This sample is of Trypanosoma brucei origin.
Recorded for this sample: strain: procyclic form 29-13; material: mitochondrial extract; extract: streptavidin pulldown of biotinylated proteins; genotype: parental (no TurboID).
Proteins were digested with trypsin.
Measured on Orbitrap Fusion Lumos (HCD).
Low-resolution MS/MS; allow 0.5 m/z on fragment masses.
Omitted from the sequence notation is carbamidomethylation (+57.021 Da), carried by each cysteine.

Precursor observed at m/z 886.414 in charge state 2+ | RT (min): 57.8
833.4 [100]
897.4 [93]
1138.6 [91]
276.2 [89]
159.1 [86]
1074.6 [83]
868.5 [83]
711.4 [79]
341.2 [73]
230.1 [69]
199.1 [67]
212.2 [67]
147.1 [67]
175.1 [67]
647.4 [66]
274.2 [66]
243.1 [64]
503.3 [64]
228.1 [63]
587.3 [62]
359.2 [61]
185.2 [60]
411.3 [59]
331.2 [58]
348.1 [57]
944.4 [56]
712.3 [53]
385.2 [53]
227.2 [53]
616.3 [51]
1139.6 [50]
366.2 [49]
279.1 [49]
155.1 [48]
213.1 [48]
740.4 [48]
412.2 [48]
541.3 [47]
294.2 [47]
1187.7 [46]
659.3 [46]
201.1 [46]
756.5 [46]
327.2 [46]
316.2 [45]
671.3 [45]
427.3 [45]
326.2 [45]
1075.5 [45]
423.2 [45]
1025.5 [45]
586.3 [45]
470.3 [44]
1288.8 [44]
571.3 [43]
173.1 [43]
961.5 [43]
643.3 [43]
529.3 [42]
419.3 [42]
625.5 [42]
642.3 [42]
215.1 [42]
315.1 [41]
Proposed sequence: GSFQTILQWCQEM[Oxidation]K
Chance of being right: 0.99
Could also be: n/a
Chemical formula: C77H118N20O24S2
Calculated monoisotopic mass: 1770.8069 Da
Share of listed intensity explained: 24%
Bonds covered: 7 of 13
Species: Trypanosoma brucei
Order not fixed by the main ion series: G1-I6, C10-Q11
Peak labels: 147.1 -> y1, 159.1 -> immonium W, 274.2 -> b3-H2O, 276.2 -> y2-H2O, 294.2 -> y2, 423.2 -> y3, 503.3 -> b5-H2O, 616.3 -> b6-H2O, 711.4 -> y5, 897.4 -> y6, 1025.5 -> y7, 1138.6 -> y8, 1139.6 -> y8 13C